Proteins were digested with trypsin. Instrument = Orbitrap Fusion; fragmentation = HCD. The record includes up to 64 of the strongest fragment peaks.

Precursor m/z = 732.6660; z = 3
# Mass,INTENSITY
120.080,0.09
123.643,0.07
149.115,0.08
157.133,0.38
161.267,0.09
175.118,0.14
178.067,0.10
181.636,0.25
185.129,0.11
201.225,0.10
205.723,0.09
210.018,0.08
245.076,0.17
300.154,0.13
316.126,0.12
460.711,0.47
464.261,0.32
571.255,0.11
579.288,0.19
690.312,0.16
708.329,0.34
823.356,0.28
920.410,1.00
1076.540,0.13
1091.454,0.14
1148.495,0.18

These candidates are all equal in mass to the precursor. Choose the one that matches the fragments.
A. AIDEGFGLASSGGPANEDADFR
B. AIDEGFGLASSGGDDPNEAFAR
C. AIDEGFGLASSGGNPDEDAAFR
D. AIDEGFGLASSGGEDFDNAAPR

C, that is, AIDEGFGLASSGGNPDEDAAFR.

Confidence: 0.99
Marked peaks: y(1)+ at 175.118, y(4)+ at 464.261, y(5)+ at 579.288, y(6)+ at 708.329, y(7)+ at 823.356, y(8)+ at 920.410, y(8)++ at 460.711, y(11)+ at 1148.495, b(2)+ at 185.129, b(3)+ at 300.154, b(7)+ at 690.312, a(2)+ at 157.133, internal-DE at 245.076, internal-SGGN at 316.126, imm F at 120.080